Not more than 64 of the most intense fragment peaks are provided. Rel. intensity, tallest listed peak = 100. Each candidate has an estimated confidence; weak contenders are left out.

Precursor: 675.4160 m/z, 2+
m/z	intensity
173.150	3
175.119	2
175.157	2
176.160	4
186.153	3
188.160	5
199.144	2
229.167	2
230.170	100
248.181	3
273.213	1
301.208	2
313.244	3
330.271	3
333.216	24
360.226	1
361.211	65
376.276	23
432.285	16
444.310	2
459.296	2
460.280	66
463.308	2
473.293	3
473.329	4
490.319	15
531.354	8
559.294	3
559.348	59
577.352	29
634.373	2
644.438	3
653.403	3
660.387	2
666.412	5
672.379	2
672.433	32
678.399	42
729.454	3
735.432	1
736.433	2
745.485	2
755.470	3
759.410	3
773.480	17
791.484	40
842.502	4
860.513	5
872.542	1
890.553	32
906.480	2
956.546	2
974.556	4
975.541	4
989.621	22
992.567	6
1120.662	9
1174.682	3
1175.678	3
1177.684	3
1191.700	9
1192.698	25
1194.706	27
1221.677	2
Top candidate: (+229.16)-MVVLTSNK(+229.16) - 0.99
PTMs: a TMT 6/10/11-plex tag on the N-terminus and a TMT 6/10/11-plex tag on K8
Explained intensity: 80%
Bonds covered: 7 of 7
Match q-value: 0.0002
Protein's organism: Drosophila melanogaster
Neutral mass: 1348.817 Da
Fragment assignments:
230.170	cleaved tag
460.280	b2
361.211	b1
559.348	b3
678.399	y4
791.484	y5
672.433	b4
890.553	y6
577.352	y3
333.216	a1
376.276	y1
989.621	y7
773.480	b5
432.285	a2
490.319	y2
531.354	a3
860.513	b6
666.412	precursor-H2O++
974.556	b7
842.502	b6-H2O
644.438	a4
755.470	b5-H2O
473.293	y2-NH3
745.485	a5
956.546	b7-H2O
199.144	internal VV
660.387	y4-H2O
872.542	y6-H2O

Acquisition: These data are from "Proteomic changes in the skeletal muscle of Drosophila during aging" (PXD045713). The sample was obtained from Drosophila melanogaster. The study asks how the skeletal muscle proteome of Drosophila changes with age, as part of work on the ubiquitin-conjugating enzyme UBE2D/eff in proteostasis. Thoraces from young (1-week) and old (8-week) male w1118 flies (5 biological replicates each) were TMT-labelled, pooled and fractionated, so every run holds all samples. Sample details: run type: fraction series; strain: w1118; material: thorax (skeletal muscle), male; mixed conditions: age 1 week and 8 weeks; fraction: 15. Digestion enzyme: trypsin. Instrument used: Orbitrap Fusion. Fragmentation used: HCD.